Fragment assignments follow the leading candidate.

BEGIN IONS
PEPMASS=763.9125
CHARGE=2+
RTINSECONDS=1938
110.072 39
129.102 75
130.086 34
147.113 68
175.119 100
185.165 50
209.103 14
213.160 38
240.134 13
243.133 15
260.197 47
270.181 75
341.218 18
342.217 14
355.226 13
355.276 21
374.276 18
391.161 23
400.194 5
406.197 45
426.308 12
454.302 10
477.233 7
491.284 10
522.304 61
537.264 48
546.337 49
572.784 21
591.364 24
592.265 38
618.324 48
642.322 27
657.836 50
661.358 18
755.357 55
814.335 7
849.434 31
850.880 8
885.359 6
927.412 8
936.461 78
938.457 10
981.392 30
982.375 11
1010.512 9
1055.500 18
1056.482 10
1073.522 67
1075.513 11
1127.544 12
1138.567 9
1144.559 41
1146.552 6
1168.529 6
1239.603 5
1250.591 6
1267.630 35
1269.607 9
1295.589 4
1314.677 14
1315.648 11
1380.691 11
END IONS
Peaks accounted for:
m/z 147.113: y1
m/z 260.197: y2
m/z 661.358: y6
m/z 849.434: y8
m/z 936.461: y9
m/z 1073.522: y10
m/z 537.264: y10^2
m/z 1144.559: y11
m/z 572.784: y11^2
m/z 1314.677: y13
m/z 657.836: y13^2
m/z 213.160: b2
m/z 270.181: b3
m/z 454.302: b5
m/z 591.364: b6
m/z 1267.630: b13
m/z 129.102: y1-H2O
m/z 130.086: y1-NH3
m/z 1055.500: y10-H2O
m/z 1127.544: y11-NH3
m/z 1250.591: b13-NH3
m/z 185.165: a2
m/z 426.308: a5
m/z 209.103: int. AH
m/z 243.133: int. EI
m/z 110.072: Imm-H
Top candidate: VLGLAHSTSGSQEIK
Certainty: 0.99
Could also be: n/a
Modified residues: none
Calculated monoisotopic mass: 1525.8100 Da
Error: +0.3 ppm
Explained intensity: 56%
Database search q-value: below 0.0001
Organism: Mus musculus
Measured neutral mass: 1525.810 Da
Residues the ladder does not order: V1-L2, T8-S9, G10-E13

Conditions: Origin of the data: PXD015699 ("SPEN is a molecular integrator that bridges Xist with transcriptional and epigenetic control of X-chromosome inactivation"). Species: Mus musculus. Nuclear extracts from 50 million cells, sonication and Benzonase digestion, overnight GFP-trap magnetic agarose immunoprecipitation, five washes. Experimental condition: material: nuclear extract; extract: GFP-trap immunoprecipitate. Enzyme: trypsin. The peptide ions were fragmented by HCD; the mass spectrometer was Q Exactive HF-X.